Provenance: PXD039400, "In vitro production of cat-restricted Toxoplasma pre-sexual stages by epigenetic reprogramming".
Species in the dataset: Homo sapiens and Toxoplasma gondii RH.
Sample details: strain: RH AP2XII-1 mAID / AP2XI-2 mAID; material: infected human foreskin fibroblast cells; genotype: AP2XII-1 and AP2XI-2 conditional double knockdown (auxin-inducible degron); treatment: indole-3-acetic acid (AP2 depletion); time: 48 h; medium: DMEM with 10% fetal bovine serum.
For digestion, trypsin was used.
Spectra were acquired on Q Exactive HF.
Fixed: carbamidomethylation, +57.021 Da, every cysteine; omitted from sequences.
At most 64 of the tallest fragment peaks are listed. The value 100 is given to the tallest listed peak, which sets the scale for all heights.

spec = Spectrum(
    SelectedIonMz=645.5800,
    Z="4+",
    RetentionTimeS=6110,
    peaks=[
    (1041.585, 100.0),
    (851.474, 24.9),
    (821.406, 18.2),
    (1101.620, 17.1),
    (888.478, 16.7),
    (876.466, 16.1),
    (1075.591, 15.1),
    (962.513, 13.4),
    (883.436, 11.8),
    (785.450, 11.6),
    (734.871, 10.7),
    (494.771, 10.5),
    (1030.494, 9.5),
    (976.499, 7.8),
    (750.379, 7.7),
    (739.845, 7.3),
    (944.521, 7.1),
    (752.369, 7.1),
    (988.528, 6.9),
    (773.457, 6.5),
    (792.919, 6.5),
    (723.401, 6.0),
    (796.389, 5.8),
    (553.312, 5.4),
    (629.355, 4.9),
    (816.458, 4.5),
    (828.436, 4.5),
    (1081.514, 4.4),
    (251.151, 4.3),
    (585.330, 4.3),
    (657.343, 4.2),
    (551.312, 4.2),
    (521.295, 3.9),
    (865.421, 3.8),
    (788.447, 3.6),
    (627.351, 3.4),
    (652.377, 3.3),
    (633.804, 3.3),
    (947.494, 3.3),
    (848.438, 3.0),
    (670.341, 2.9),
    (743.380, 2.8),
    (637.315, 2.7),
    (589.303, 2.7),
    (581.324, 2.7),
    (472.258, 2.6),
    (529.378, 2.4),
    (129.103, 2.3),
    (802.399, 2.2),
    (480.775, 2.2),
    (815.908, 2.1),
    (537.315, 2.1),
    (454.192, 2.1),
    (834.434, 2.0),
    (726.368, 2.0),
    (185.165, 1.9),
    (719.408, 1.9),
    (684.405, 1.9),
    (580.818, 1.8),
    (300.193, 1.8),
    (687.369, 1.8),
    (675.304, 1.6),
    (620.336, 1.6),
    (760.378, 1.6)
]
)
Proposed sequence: RVPAEVAQHLPDEGMKPSDFVEK (confidence 99%)
Chemical formula: C113H179N31O36S
Theoretical neutral mass: 2578.2850 Da
Precursor mass error: +2.3 ppm
Intensity explained: 29%
Bond coverage: 11 of 22
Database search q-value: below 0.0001
Fragment ions:
129.103: y1-H2O
494.771: b9²⁺
551.312: b10²⁺
553.312: b5
633.804: y11²⁺
637.315: y5
652.377: b6
657.343: b12²⁺
723.401: b7
739.845: y13²⁺
750.379: b14²⁺
796.389: y14²⁺
815.908: b15²⁺
821.406: y7
834.434: b8-NH3
851.474: b8
988.528: b9
1101.620: b10